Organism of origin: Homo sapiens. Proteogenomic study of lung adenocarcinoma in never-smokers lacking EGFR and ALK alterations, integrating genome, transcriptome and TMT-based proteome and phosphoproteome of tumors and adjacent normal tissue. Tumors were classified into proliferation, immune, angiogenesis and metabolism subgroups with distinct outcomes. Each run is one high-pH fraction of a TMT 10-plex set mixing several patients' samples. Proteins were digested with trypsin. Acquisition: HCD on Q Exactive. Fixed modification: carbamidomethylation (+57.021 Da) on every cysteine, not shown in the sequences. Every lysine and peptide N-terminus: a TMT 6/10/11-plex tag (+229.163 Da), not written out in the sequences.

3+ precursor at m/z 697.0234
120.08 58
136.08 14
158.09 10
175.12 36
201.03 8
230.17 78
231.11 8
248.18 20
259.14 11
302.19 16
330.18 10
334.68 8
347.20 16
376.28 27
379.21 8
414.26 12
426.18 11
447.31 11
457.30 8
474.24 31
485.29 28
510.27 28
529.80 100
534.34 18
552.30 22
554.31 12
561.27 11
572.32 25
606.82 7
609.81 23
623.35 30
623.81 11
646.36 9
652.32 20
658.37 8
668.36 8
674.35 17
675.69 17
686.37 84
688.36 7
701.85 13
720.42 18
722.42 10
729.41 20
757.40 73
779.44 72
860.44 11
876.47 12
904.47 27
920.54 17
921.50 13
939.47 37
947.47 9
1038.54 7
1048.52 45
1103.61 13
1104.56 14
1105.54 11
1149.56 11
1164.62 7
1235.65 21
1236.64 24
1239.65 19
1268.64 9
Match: PSASNAFM(ox)VCGVLYATR
Estimated confidence: 0.90
Calculated mass: 2088.0335 Da | Matched intensity: 54% | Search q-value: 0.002 | From protein: Olfactomedin-4 (OLFM4, Q6UX06) | Organism: Homo sapiens | Order taken from the database: P1-S2, A15-T16
Fragment annotation:
120.08 58 immonium F
136.08 14 immonium Y
158.09 10 y1-NH3
175.12 36 y1
201.03 8 none
230.17 78 cleaved tag
231.11 8 none
248.18 20 none
259.14 11 y2-NH3
302.19 16 none
330.18 10 y3-NH3
334.68 8 none
347.20 16 y3
376.28 27 none
379.21 8 none
414.26 12 b2
426.18 11 none
447.31 11 none
457.30 8 a3
474.24 31 none
485.29 28 b3
510.27 28 y4
529.80 100 none
534.34 18 none
552.30 22 none
554.31 12 b4-H2O
561.27 11 none
572.32 25 b4
606.82 7 none
609.81 23 none
623.35 30 y5
623.81 11 none
646.36 9 none
652.32 20 none
658.37 8 a5
668.36 8 b5-H2O
674.35 17 none
675.69 17 prec-CH4SO+++
686.37 84 b5
688.36 7 none
701.85 13 none
720.42 18 none
722.42 10 y6
729.41 20 a6
757.40 73 b6
779.44 72 y7
860.44 11 none
876.47 12 a7
904.47 27 b7
920.54 17 none
921.50 13 none
939.47 37 y8
947.47 9 none
1038.54 7 y9
1048.52 45 none
1103.61 13 none
1104.56 14 none
1105.54 11 none
1149.56 11 none
1164.62 7 none
1235.65 21 none
1236.64 24 none
1239.65 19 none
1268.64 9 y11-CH4SO